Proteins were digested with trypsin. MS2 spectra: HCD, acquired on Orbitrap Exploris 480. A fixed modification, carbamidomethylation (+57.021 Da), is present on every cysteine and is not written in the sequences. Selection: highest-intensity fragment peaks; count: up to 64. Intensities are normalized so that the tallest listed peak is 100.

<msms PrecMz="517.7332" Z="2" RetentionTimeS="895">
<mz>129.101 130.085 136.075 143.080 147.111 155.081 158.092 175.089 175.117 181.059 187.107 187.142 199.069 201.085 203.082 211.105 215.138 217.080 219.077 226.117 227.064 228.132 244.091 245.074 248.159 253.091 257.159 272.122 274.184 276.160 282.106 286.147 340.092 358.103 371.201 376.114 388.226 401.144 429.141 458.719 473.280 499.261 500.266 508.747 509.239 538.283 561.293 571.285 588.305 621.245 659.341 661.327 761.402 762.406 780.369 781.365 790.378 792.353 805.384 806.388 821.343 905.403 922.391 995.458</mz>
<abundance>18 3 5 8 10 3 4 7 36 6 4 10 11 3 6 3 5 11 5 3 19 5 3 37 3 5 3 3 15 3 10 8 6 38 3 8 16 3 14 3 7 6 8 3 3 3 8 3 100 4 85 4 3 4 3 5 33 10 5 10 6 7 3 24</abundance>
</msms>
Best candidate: EDMAAENVR
Estimated probability: 99%
Molecular formula: C40H67N13O17S
Calculated monoisotopic mass: 1033.4499 Da
Precursor mass error: +1.9 ppm
Matched intensity: 65%
Backbone bonds with an ion: 7 of 8
Annotation: 143.08: int AA, 158.09: y1-17, 175.09: int MA-28, 175.12: y1, 201.09: int AE, 203.08: int MA, 217.08: a2, 227.06: b2-18, 244.09: int EN, 245.07: b2, 257.16: y2-17, 272.12: int AAE, 274.18: y2, 358.10: b3-18, 371.20: y3-17, 376.11: b3, 388.23: y3, 429.14: b4-18, 499.26: y4-18, 588.31: y5, 659.34: y6, 790.38: y7, 905.40: y8